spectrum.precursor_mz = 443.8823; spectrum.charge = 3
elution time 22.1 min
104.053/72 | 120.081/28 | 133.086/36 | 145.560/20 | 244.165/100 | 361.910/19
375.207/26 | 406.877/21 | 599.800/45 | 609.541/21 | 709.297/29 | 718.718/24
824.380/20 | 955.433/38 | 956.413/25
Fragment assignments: imm(M) (104.053), imm(F) (120.081), y2 (244.165), y3 (375.207), y9^2 (599.800), b5 (709.297), b7 (955.433)
Possible identities:
  MYREEFVMPK - fairly high, 90%
Modifications: none
Elemental formula: C60H92N14O16S2
Theoretical neutral mass: 1328.6257 Da
Mass error: -0.5 ppm
Intensity explained: 65%
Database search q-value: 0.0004
Source protein: Trimethylamine methyltransferase (CPZ25_013025, A0A4V1GM65)
Protein positions: 411-420
Precursor neutral mass: 1328.625 Da

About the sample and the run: Derived from Eubacterium maltosivorans. The sample: material: cells; medium: basal medium with 2.5 g/L peptone and 2.5 g/L yeast extract; treatment: betaine; dose: 20 mM; time: late exponential phase. Digestion protease: trypsin. Acquisition details: instrument Orbitrap Exploris 480, fragmentation HCD.